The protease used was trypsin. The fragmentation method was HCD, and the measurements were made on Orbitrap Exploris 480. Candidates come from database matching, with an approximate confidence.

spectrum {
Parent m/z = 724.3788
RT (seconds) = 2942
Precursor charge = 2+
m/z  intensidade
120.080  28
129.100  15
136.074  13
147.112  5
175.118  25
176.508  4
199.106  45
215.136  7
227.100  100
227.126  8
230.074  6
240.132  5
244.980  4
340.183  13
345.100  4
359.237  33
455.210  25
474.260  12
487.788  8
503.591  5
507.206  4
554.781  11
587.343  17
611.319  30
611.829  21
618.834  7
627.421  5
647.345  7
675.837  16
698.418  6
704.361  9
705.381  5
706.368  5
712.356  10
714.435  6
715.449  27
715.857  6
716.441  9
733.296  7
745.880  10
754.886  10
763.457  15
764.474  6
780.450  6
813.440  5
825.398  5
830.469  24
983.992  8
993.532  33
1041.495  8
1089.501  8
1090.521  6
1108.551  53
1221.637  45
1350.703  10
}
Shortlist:
#1 PEIDYDKIDALR (99%)
Modified residues: none
Calculated mass: 1446.7355 Da
Precursor mass error: +5.2 ppm
Bond coverage: 10 of 11
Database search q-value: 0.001
Precursor neutral mass: 1446.743 Da
Stretches of unproven order: A10-L11
Fragment ions:
227.100,b2
1108.551,y9
199.106,a2
1221.637,y10
993.532,y8
359.237,y3
611.319,y10^2+
715.449,y6
175.118,y1
455.210,b4
830.469,y7
587.343,y5
675.837,y11^2+
340.183,b3
136.074,immonium Y
474.260,y4
554.781,y9^2+
1089.501,b9
733.296,b6
698.418,y6-NH3
715.857,parent-NH3^2+
813.440,y7-NH3
507.206,internal IDYD